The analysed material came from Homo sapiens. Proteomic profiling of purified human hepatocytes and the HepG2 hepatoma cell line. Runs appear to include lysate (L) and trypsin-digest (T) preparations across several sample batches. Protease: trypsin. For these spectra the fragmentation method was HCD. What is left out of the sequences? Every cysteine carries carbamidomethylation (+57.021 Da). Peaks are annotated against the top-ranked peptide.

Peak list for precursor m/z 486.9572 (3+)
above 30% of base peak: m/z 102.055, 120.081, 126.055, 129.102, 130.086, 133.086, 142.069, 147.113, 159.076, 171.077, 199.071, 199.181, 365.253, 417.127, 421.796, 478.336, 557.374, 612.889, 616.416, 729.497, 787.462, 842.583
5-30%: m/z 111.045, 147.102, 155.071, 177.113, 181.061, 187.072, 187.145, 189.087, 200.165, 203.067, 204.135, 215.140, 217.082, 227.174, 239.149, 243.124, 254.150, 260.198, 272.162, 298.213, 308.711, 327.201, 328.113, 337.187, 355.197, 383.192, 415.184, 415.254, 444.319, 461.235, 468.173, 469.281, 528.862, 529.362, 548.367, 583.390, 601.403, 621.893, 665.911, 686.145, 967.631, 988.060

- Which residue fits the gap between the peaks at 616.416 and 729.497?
  Difference 113.081, in line with leucine or isoleucine (L/I) (residue mass 113.084).

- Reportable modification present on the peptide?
  Modifications to report: none.

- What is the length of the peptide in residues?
  The peptide has 13 residues.

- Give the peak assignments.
  147.113	y1
260.198	y2
187.145	y3 2+
616.416	y5
308.711	y5 2+
729.497	y6
365.253	y6 2+
842.583	y7
421.796	y7 2+
478.336	y8 2+
528.862	y9 2+
557.374	y10 2+
621.893	y11 2+
217.082	b2
129.102	y1-H2O
130.086	y1-NH3
548.367	y10-H2O 2+
612.889	y11-H2O 2+
199.071	b2-H2O
328.113	b3-H2O
102.055	a1
189.087	a2
159.076	internal-GT
187.072	internal-EG
199.181	internal-LL-CO
215.140	internal-TL
227.174	internal-LL
254.150	internal-GTL-H2O
272.162	internal-GTL

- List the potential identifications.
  {"ESEGTLLLSRLIK": 0.99}

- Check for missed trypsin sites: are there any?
  Number missed: 1, directly after R10.

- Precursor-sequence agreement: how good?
  The calculated value is m/z 486.9557, and the resulting error is +3.0 ppm.

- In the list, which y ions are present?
  y1, y2, y3, y5, y6, y7, y8, y9, y10 and y11.

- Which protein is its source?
  Tudor and KH domain-containing protein (TDRKH, Q9Y2W6), residues 163 to 175.